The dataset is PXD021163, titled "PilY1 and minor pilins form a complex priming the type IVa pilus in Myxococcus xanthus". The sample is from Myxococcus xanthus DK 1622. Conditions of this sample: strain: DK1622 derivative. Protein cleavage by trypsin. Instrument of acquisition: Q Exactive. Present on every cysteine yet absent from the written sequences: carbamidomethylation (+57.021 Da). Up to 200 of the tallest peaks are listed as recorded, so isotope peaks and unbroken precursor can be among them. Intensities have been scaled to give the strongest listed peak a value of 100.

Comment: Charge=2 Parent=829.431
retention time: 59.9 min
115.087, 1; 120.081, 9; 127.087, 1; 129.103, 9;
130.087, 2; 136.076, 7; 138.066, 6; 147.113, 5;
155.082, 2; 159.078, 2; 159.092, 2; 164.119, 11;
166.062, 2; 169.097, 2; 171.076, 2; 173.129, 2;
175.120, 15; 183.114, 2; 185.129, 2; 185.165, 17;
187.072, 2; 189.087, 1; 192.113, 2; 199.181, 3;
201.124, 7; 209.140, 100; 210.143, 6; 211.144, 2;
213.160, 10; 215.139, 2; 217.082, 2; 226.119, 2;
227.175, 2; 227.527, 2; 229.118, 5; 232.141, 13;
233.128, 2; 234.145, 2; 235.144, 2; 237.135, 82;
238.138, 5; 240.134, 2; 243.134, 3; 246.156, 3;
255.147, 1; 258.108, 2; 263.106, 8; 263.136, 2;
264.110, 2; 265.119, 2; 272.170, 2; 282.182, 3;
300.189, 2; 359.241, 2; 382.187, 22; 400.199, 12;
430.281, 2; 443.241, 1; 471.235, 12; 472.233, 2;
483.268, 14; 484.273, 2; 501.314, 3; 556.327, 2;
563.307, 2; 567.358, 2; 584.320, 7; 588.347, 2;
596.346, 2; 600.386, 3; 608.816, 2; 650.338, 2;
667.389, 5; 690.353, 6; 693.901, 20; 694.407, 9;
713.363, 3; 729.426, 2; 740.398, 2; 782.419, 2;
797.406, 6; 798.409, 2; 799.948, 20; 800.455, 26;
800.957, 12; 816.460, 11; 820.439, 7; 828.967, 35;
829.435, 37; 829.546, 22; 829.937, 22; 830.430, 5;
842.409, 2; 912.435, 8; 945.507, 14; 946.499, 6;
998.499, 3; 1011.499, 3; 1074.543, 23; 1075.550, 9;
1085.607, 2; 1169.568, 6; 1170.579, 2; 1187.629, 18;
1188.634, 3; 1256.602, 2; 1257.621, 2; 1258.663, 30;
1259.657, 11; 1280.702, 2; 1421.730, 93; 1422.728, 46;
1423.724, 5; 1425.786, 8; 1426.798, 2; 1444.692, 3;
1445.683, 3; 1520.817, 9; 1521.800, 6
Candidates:
1. HVYALEESEVAALAR, probability 99%
Molecular formula: C73H116N20O24
Theoretical neutral mass: 1656.8471 Da
Bond coverage: 13 of 14
Species: Myxococcus xanthus
Measured neutral mass: 1656.847 Da
Residues the ladder does not order: H1-V2
Interpreted peaks: immonium Y 136.076, y1 175.120, internal AL 185.129, internal ES-CO 189.087, internal EV-CO 201.124, a2 209.140, a2 13C 210.143, a2 13C2 211.144, internal LE-CO 215.139, internal ES 217.082, internal EV 229.118, b2 237.135, b2 13C 238.138, internal LE 243.134, y2 246.156, y3 359.241, b3-H2O 382.187, b3 400.199, y4 430.281, a4 443.241, b4 471.235, y5 501.314, a5 556.327, b5 584.320, y6 600.386, b6 713.363, y7 729.426, y8 816.460, precursor++ 829.435, precursor++ 13C 829.937, b7 842.409, y9 945.507, y10 1074.543, y10 13C 1075.550, y11 1187.629, y11 13C 1188.634, y12 1258.663, y12 13C 1259.657, y13 1421.730, y13 13C 1422.728, y13 13C2 1423.724